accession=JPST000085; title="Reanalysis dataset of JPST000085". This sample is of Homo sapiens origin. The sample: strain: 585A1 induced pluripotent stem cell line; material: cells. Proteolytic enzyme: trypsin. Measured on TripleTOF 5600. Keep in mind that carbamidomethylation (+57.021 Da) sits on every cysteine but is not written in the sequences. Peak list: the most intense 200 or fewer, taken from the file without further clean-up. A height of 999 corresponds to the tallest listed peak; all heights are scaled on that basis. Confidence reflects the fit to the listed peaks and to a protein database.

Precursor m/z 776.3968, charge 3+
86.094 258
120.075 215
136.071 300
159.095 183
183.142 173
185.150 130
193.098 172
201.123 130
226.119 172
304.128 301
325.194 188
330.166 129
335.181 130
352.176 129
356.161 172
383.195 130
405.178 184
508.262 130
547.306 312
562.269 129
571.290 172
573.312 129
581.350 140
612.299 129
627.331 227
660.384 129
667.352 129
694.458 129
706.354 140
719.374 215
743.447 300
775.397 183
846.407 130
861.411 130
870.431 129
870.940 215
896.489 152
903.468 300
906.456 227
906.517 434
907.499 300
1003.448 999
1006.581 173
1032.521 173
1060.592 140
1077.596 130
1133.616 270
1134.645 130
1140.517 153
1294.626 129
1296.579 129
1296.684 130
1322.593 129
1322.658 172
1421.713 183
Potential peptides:
1. DLRELFEQYGAVYEINVLR (0.90)
Modified residues: none | Molecular formula: C106H163N27O32 | Calculated mass: 2326.1957 Da | Precursor error: -11.7 ppm | Intensity explained: 25% | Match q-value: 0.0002 | Taxon: Homo sapiens | Neutral mass: 2326.169 Da | Residues the ladder does not order: D1-E4, L5-E7, G10-A11, E14-R19
Fragment matches:
y7 906.517
y6 743.447
b7 903.468
y15²⁺ 907.499
y10 1133.616
imm(L/I) 86.094
int(FEQ) 405.178
b12 1421.713
b11 1322.658
a2 201.123
y11 1296.684